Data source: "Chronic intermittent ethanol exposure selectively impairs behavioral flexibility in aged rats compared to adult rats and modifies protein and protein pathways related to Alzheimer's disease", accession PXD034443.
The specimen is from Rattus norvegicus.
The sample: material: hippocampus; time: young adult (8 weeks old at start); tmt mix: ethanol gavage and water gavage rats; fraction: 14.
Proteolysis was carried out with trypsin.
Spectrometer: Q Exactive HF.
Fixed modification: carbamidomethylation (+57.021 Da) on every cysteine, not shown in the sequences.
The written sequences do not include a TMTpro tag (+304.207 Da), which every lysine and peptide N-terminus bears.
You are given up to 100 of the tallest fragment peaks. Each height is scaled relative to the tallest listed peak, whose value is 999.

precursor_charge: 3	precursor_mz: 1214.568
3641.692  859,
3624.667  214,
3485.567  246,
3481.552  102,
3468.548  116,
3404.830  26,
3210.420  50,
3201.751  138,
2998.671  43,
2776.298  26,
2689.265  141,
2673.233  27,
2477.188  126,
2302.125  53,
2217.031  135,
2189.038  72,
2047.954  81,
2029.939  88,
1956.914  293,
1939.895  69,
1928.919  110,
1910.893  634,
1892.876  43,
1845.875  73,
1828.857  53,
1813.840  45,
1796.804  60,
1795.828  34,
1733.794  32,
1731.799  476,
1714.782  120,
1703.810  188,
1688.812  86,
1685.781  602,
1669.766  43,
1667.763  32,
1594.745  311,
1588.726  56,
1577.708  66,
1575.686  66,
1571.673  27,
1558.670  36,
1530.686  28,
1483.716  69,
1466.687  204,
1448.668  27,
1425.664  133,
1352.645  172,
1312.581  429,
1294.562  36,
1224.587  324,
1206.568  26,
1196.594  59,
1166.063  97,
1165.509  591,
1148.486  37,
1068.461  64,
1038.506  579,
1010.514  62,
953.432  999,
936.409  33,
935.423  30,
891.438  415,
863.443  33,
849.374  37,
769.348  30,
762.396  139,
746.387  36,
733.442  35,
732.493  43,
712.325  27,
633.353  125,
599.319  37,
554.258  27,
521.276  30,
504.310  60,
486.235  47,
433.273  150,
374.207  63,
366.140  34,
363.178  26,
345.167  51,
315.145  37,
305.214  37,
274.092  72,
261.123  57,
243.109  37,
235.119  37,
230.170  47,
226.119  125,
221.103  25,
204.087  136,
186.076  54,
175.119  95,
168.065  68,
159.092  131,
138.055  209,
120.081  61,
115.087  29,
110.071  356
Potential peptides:
1. QAEEEFWQNQHPQPYIFPDSPGGTSYER - confident
Modifications: only the fixed ones
Molecular formula: C158[13C]7H230N40[15N]2O52
Calculated monoisotopic mass: 3640.6820 Da
Backbone bonds with an ion: 25 of 27
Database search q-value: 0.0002
Source protein: NADH dehydrogenase [ubiquinone] 1 beta subcomplex subunit 9 (Ndufb9, B5DER0)
Position in protein: 66-93
Species: Rattus norvegicus
Precursor neutral mass: 3640.682 Da
What each peak is:
110.071 immonium H
120.081 immonium F
159.092 immonium W
175.119 y1
226.119 int(PQ)
235.119 int(HP)
243.109 int(QN)
261.123 int(PY)
305.214 cleaved tag
315.145 int(WQ)
363.178 int(QHP)
374.207 int(PYI)
433.273 b1
486.235 int(PQPY)
504.310 b2
521.276 int(PYIF)
554.258 y4
599.319 int(PQPYI)
633.353 b3
712.325 y6
746.387 int(PQPYIF)
762.396 b4
769.348 y7
849.374 y8-NH3
863.443 a5
891.438 b5
935.423 y9-H2O
936.409 y9-NH3
953.432 y9
1010.514 a6
1038.506 b6
1068.461 y10
1148.486 y11-NH3
1165.509 y11
1196.594 a7
1206.568 b7-H2O
1224.587 b7
1294.562 y12-H2O
1312.581 y12
1352.645 b8
1425.664 y13
1448.668 b9-H2O
1466.687 b9
1577.708 b10-NH3
1588.726 y14
1594.745 b10
1667.763 y15-H2O
1669.766 b26(2+)
1685.781 y15
1703.810 a11
1714.782 b11-NH3
1731.799 b11
1795.828 y16-H2O
1796.804 y16-NH3
1813.840 y16
1828.857 b12
1892.876 y17-H2O
1910.893 y17
1928.919 a13
1939.895 b13-NH3
1956.914 b13
2029.939 y18-H2O
2047.954 y18
2189.038 a15
2217.031 b15
2477.188 b17
2689.265 b19
2776.298 b20
3641.692 parent